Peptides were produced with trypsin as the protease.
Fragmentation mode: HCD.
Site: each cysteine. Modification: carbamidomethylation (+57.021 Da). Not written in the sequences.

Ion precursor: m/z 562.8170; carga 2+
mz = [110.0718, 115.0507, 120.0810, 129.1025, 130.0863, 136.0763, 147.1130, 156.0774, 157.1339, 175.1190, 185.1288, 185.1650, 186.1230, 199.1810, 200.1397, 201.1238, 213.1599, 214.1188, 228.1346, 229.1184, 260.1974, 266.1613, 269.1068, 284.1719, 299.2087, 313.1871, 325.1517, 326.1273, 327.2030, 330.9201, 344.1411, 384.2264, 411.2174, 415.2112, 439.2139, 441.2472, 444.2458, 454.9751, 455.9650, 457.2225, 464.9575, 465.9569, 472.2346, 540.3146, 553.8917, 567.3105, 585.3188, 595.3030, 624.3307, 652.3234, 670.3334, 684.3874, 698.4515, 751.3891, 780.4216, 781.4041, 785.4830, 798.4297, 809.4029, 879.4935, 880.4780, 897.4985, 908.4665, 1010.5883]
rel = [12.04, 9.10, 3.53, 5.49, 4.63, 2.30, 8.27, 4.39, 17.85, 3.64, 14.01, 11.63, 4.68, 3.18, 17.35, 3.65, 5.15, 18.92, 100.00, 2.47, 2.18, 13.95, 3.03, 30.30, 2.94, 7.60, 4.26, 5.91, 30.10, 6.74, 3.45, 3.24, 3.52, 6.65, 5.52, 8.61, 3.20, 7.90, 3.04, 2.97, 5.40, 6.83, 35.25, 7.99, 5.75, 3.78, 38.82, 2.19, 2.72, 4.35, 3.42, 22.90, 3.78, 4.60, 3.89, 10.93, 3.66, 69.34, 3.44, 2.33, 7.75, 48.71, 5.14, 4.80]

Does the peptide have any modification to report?
Yes. On the peptide: carbamylation on the N-terminus.

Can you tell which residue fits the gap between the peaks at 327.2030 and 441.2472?
Difference 114.0442, in line with asparagine (N) (residue mass 114.0429).

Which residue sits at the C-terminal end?
Lysine (K)

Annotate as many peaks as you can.
y1 +K at 147.1130, y2 +H at 284.1719, y3 +M at 415.2112, y4 +G at 472.2346, y5 +I at 585.3188, y6 +V at 684.3874, y7 +N at 798.4297, y8 +V at 897.4985, y9 +I at 1010.5883, b1 +[Carbamyl]-A at 115.0507, b2 +I at 228.1346, b3 +V at 327.2030, b4 +N at 441.2472, b5 +V at 540.3146, y1-H2O at 129.1025, y1-NH3 at 130.0863, y2-H2O at 266.1613, y7-NH3 at 781.4041, y8-NH3 at 880.4780, a2 at 200.1397, a3 at 299.2087, int IV-CO at 185.1650, int VN-CO at 186.1230, int IV at 213.1599, int VN at 214.1188, int MH at 269.1068, int VNV at 313.1871, int GMH at 326.1273, int NVIG at 384.2264, int IGMH at 439.2139, Imm-H at 110.0718

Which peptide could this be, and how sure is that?
[Carbamyl]-AIVNVIGMHK - 0.99

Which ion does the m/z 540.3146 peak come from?
Identity of m/z 540.3146: b5 - the first 5 residues (AIVNV), charge 1+.

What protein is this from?
Splicing factor 3B subunit 1 (SF3B1, O75533), residues 999 to 1008.

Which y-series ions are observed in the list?
y1, y2, y3, y4, y5, y6, y7, y8 and y9.

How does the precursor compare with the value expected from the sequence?
theoretical_mz=562.8159; error=+2.0 ppm.